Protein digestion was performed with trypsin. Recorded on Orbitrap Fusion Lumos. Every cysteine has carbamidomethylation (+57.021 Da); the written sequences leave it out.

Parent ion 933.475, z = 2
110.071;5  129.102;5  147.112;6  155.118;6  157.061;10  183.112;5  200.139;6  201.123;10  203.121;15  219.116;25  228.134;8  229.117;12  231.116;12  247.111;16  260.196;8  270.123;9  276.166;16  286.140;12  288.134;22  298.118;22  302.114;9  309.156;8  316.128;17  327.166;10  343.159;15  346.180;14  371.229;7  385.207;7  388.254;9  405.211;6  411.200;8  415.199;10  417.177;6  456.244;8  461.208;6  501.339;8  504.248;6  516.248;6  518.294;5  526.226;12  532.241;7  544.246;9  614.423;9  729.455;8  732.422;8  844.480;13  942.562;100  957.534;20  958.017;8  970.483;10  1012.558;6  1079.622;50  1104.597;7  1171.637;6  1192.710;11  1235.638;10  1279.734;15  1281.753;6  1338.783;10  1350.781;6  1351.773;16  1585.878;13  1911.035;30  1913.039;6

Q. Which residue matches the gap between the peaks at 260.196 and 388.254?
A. Subtraction gives 128.058, which matches the residue mass of glutamine (Q) (128.059).

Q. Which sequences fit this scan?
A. M[Oxidation]VVDAVMM[Oxidation]LDDLLQLK
ID confidence: highly likely
Alternatives: M[Oxidation]VVDAVM[Oxidation]MLDDLLQLK, less likely
These differ only in where the modification sits.

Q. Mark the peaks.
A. 129.102: y1-H2O, 147.112: y1, 183.112: b2-CH4SO, 219.116: a2, 247.111: b2, 260.196: y2, 346.180: b3, 371.229: y3-NH3, 388.254: y3, 461.208: b4, 501.339: y4, 504.248: a5, 532.241: b5, 614.423: y5, 729.455: y6, 844.480: y7, 1104.597: y9, 1171.637: y10-CH4SO, 1235.638: y10

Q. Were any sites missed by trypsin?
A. The peptide contains none.

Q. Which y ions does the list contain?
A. y1, y2, y3, y4, y5, y6, y7, y9 and y10.